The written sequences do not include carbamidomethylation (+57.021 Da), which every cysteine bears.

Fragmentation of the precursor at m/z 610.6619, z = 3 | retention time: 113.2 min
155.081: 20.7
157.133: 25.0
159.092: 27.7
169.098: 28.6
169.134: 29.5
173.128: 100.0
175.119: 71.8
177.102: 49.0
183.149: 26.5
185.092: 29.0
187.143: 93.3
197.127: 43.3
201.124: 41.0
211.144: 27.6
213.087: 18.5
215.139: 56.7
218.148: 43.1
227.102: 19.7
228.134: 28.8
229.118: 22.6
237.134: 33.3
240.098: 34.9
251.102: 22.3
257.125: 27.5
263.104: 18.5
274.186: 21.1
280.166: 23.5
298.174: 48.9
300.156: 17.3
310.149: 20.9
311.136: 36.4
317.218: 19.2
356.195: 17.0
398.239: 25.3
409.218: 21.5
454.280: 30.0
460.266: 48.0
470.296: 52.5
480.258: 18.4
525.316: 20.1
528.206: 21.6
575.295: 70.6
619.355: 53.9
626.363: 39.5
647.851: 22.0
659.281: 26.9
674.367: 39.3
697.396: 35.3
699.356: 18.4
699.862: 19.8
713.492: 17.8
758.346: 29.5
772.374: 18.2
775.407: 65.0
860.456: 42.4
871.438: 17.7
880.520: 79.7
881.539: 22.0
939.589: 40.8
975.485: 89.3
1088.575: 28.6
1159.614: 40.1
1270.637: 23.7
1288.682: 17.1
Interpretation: ITTVQQAIDYATAHVKA
Chance of being right: 0.99
Molecular formula: C81H132N22O26; Calculated monoisotopic mass: 1828.9683 Da; Precursor mass error: -2.4 ppm; Matched intensity: 36%; Species: Cupriavidus metallidurans; Observed mass: 1828.964 Da; Stretches of unproven order: I1-T2, T3-Q6, K16-A17
What each peak is: a2 at 187.143, b2-H2O at 197.127, y2-NH3 at 201.124, b2 at 215.139, y2 at 218.148, b3-H2O at 298.174, int(AID) at 300.156, int(TAH) at 310.149, y3 at 317.218, int(VQQ) at 356.195, int(TAHV) at 409.218, y4 at 454.280, y5 at 525.316, y6 at 626.363, y7 at 697.396, y13-H2O²⁺ at 699.356, y13-NH3²⁺ at 699.862, y8 at 860.456, y9 at 975.485, y10 at 1088.575, y11 at 1159.614, y12-NH3 at 1270.637

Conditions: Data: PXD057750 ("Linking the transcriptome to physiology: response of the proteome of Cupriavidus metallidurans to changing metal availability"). The sample was prepared from Cupriavidus metallidurans CH34. Recorded for this sample: medium: Tris-buffered mineral salt medium with sodium gluconate. Proteolytic enzyme: trypsin. Peptides were fragmented with HCD and the spectra were recorded on Orbitrap Exploris 480.